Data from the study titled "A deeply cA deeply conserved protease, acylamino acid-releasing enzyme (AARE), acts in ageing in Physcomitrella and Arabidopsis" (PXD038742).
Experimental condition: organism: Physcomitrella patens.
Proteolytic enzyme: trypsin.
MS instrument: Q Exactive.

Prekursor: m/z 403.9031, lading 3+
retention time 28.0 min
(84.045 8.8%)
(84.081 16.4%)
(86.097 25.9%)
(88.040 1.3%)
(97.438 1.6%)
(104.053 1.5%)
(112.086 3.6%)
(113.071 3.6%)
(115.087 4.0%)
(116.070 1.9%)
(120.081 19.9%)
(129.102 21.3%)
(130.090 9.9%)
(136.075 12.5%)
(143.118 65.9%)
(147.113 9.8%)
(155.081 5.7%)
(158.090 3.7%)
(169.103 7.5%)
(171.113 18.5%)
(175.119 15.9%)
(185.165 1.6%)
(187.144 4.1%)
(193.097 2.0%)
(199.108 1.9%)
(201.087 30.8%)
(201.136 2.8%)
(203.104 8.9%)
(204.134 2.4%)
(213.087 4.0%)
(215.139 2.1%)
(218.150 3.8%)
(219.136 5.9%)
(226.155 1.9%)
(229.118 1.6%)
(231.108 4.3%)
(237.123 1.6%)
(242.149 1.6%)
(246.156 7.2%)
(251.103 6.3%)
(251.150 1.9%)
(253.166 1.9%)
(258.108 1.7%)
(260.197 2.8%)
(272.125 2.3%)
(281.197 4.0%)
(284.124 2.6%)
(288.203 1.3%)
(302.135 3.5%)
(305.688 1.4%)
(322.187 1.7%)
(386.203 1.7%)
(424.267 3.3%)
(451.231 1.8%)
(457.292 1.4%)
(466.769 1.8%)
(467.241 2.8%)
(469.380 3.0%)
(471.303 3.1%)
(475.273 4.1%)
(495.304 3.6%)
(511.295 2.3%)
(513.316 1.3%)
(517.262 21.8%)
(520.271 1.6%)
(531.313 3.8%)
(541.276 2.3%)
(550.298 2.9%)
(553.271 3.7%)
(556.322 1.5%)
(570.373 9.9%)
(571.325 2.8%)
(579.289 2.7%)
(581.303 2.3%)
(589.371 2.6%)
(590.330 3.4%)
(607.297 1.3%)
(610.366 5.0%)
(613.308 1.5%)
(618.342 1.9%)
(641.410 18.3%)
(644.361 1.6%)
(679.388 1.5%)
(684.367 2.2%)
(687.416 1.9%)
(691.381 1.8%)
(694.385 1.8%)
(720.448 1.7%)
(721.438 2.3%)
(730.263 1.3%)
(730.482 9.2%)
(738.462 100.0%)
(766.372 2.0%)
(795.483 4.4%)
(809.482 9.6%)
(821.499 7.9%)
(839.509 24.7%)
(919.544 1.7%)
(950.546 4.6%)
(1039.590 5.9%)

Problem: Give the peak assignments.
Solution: 147.113 -> y1 +K | 471.303 -> y4 +RAP | 570.373 -> y5 +V | 641.410 -> y6 +A | 738.462 -> y7 +P | 839.509 -> y8 +T | 1039.590 -> y10 +AE | 171.113 -> b2 +AV | 242.149 -> b3 +A | 129.102 -> y1-H2O | 226.155 -> y2-H2O | 721.438 -> y7-NH3 | 821.499 -> y8-H2O | 950.546 -> y9-H2O | 511.295 -> y10-H2O++ | 143.118 -> a2 | 199.108 -> TP internal | 201.087 -> AE internal | 284.124 -> AET-H2O internal | 302.135 -> AET internal | 424.267 -> PAVR internal | 495.304 -> PAVRA internal | 84.045 -> Imm-E-H2O | 84.081 -> Imm-K-NH3 | 112.086 -> Imm-R-NH3

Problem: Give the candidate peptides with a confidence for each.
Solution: AVAETPAVRAPK - 99%

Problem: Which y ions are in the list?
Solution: y1, y4, y5, y6, y7, y8 and y10.

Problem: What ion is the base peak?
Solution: The identity of the m/z 738.462 peak is y7: the last 7 residues (PAVRAPK), charge 1+.

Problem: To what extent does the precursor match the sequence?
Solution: Calc. m/z 403.9032, error -0.2 ppm.